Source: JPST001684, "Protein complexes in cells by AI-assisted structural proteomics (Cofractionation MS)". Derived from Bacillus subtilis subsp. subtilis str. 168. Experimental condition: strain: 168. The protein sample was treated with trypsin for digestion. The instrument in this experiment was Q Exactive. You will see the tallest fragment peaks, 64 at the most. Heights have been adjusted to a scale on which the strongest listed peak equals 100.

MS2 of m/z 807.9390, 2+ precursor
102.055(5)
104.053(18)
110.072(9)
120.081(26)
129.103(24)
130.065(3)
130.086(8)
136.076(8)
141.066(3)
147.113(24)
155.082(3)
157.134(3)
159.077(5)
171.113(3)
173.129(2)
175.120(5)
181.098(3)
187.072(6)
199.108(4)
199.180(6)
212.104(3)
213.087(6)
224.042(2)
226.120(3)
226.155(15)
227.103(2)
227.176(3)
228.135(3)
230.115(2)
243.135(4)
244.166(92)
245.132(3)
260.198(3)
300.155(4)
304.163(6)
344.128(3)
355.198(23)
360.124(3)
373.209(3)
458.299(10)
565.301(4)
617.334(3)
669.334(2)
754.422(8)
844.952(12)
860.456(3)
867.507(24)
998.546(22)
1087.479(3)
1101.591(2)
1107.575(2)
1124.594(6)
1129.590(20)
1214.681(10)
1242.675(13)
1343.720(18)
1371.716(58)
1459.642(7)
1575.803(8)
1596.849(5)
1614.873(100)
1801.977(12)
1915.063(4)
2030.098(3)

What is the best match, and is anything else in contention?
RNEILQLMMIEPK
Chance of being right: 0.99

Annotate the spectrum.
y1 at 147.113, y2 at 244.166, y3 at 373.209, y5 at 617.334, b6 at 754.422, b7 at 867.507, b8 at 998.546, b9 at 1129.590, b9++ at 565.301, b10 at 1242.675, b11 at 1371.716, y1-H2O at 129.103, y1-NH3 at 130.086, y2-H2O at 226.155, y3-H2O at 355.198, a9 at 1101.591, a10 at 1214.681, a11 at 1343.720, precursor at 1614.873, internal EP-CO at 199.108, internal IL-CO at 199.180, internal EP at 227.103, internal IL at 227.176, internal EI at 243.135, internal LM at 245.132, imm E at 102.055, imm M at 104.053

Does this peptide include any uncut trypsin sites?
1 missed: after R1.

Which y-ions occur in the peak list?
y1, y2, y3 and y5.

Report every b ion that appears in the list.
b6, b7, b8, b9, b10 and b11.